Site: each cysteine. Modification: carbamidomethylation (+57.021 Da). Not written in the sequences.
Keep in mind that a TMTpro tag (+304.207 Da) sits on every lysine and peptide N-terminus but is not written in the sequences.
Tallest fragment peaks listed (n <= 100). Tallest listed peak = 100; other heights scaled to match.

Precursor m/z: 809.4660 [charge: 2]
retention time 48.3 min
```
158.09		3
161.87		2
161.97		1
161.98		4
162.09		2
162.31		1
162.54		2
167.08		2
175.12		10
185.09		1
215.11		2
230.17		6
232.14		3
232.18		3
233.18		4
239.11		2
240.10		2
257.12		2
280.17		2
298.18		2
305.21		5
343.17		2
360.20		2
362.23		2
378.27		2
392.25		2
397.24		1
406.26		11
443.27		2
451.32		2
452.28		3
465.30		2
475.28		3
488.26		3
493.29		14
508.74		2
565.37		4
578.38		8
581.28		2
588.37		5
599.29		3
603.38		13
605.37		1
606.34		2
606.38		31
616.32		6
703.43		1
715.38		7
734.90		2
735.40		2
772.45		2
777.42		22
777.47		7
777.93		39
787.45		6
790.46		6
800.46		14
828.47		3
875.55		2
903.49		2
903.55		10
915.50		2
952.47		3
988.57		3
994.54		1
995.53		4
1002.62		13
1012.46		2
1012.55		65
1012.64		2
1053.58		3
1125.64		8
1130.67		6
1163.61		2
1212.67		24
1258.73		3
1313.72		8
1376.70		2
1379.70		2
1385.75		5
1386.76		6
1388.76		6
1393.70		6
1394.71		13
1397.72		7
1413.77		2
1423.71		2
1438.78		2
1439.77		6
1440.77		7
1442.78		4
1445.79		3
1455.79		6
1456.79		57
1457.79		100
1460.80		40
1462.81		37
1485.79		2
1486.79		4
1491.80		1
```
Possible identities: {"TSLPSLVQQQGR": "very strong, 99%"}
Modifications: only the fixed ones
Protein match: Neurochondrin (Ncdn, Q9Z0E0)
Measured neutral mass: 1616.917 Da
Termini: one end was not made by the enzyme
Order taken from the database: none
Identified fragments: y1-NH3 = 158.09 | y1 = 175.12 | y2-NH3 = 215.11 | y2 = 232.14 | int. SLP-H2O = 280.17 | int. SLP = 298.18 | whole tag = 305.21 | y3-NH3 = 343.17 | y3 = 360.20 | a1 = 378.27 | int. PSLV = 397.24 | b1 = 406.26 | a2 = 465.30 | b2-H2O = 475.28 | y4 = 488.26 | b2 = 493.29 | a3 = 578.38 | b3-H2O = 588.37 | y5-NH3 = 599.29 | b3 = 606.38 | y5 = 616.32 | b4 = 703.43 | y6 = 715.38 | b5-H2O = 772.45 | b5 = 790.46 | precursor-H2O++ = 800.46 | y7 = 828.47 | a6 = 875.55 | b6 = 903.55 | y8 = 915.50 | y9-H2O = 994.54 | y9-NH3 = 995.53 | b7 = 1002.62 | y9 = 1012.55 | y10 = 1125.64 | b8 = 1130.67 | y11 = 1212.67 | b9 = 1258.73

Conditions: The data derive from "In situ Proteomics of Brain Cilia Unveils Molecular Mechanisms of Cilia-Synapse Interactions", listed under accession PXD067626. Sample source (organism): Mus musculus. Sample conditions: extract: streptavidin-enriched biotinylated proteins; fraction: fraction 9. The peptides come from proteins digested with trypsin. The spectra were recorded with HCD fragmentation.